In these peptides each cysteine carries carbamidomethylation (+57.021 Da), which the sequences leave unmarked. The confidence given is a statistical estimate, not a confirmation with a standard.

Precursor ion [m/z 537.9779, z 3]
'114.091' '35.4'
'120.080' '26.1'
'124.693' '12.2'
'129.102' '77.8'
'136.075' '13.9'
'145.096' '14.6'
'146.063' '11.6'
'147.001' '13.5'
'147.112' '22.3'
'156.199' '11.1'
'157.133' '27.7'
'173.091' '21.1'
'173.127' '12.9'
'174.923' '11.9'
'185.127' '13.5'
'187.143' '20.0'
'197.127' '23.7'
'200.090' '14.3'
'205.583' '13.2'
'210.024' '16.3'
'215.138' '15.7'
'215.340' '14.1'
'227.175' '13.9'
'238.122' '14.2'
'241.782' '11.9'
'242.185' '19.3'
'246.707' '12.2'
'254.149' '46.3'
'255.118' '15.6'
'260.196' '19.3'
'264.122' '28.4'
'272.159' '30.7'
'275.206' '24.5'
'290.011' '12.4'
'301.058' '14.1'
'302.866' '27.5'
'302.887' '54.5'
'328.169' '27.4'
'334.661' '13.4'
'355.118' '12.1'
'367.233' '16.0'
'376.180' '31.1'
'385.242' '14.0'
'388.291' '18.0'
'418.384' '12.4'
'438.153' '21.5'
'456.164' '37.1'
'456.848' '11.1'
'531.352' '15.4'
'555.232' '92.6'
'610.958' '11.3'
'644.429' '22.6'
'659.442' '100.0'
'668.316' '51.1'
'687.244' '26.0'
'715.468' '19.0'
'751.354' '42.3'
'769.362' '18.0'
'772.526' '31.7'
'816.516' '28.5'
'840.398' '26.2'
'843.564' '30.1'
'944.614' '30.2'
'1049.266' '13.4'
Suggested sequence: HGCTVLTALGTILKK
Confidence: very strong, 99%
Runners-up: -
Elemental formula: C71H126N20O20S
Monoisotopic mass: 1610.9178 Da
Intensity explained: 49%
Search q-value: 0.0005
Protein's organism: Mus musculus
Matched peaks:
- y6, 659.442
- b5, 555.232
- y1-H2O, 129.102
- b6, 668.316
- int. LGT-H2O, 254.149
- b7-H2O, 751.354
- b4, 456.164
- y7, 772.526
- b7-H2O²⁺, 376.180
- int. LGT, 272.159
- y9, 944.614
- y8, 843.564
- b8, 840.398
- y2, 275.206
- y1, 147.112
- b4-H2O, 438.153
- b7, 769.362
- y3, 388.291
- int. VLTA, 385.242
- b6²⁺, 334.661
- b3, 355.118

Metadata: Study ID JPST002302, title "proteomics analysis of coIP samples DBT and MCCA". organism=Mus musculus. Proteins were cut into peptides with trypsin. Acquisition details: instrument Q Exactive, fragmentation HCD.